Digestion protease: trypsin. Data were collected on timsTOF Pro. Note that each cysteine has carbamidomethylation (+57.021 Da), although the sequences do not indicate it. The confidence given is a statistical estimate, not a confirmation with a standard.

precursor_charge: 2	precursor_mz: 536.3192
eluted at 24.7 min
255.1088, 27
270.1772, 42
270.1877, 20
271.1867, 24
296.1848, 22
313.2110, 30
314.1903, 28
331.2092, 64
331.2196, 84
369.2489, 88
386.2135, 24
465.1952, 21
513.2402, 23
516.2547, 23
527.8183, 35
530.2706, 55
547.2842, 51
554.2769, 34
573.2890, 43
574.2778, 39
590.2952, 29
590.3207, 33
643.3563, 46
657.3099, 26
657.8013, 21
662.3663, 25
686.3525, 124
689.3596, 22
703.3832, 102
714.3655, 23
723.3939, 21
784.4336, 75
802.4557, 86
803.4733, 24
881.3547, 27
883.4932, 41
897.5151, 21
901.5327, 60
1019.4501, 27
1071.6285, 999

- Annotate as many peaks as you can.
  y2 at 331.2196; y5 at 590.2952; y6 at 703.3832; y7 at 802.4557; y8 at 901.5327; b3 at 270.1772; b4 at 369.2489; b9 at 897.5151; y2-H2O at 313.2110; y2-NH3 at 314.1903; y4-NH3 at 516.2547; y6-NH3 at 686.3525; y7-H2O at 784.4336; y8-H2O at 883.4932; b8-H2O at 723.3939; parent at 1071.6285

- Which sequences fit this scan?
  GLVVIGSDRR (prob. 99%)

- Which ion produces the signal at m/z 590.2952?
  The peak at m/z 590.2952 is the ion y5, which here means the last 5 residues (GSDRR), charge 1+.

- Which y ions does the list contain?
  y2, y5, y6, y7 and y8.